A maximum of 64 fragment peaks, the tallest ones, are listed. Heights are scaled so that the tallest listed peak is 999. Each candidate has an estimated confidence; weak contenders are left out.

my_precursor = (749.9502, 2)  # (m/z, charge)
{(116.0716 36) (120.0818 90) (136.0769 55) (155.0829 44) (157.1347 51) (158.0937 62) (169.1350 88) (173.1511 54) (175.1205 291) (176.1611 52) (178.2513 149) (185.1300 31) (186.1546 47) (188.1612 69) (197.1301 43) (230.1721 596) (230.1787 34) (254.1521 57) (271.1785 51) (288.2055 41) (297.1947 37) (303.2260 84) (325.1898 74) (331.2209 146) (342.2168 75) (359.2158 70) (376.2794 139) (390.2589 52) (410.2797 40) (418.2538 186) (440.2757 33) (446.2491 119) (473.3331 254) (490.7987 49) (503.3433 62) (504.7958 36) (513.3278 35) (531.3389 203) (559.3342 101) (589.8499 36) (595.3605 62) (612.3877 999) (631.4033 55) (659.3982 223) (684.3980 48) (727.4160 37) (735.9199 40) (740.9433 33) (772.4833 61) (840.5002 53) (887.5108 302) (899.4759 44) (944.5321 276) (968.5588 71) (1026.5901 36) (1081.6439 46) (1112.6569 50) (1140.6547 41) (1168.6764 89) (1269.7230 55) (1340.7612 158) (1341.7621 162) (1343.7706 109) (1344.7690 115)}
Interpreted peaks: {"155.08": "int(GP)", "157.13": "int(AL-CO)", "158.09": "y1-NH3", "169.14": "int(PV-CO)", "175.12": "y1", "185.13": "int(AL)", "197.13": "int(PV)", "230.17": "cleaved tag", "254.15": "int(GPV)", "271.18": "y2-NH3", "288.21": "y2", "303.23": "a1", "325.19": "int(GPVA)", "331.22": "b1", "342.22": "y3-NH3", "390.26": "a2", "418.25": "b2", "503.34": "a3", "513.33": "b3-H2O", "531.34": "b3", "595.36": "y6-NH3", "612.39": "y6", "631.40": "a4", "659.40": "b4", "727.42": "y7", "740.94": "prec-H2O 2+", "772.48": "b5", "840.50": "y8", "887.51": "b6", "944.53": "b7", "968.56": "y9", "1081.64": "y10", "1112.66": "a9", "1140.65": "b9", "1168.68": "y11"}
Top hit: [TMT6plex]-TSLQLDGPVALR
How sure: firm
Mass error: +9.4 ppm
Explained intensity: 67%
Species: Desulfitobacterium hafniense
Measured neutral mass: 1497.886 Da
Cleavage: one end was not made by the enzyme

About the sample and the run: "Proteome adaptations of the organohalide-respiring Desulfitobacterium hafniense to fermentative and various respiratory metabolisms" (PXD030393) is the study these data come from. Sample species: Desulfitobacterium hafniense DCB-2. Sample conditions: strain: DCB-2; material: cells; extract: OFF-Gel peptide fraction; fraction: 07. The peptides result from digestion with trypsin. Spectra were acquired by HCD fragmentation; the instrument was Orbitrap Fusion Lumos.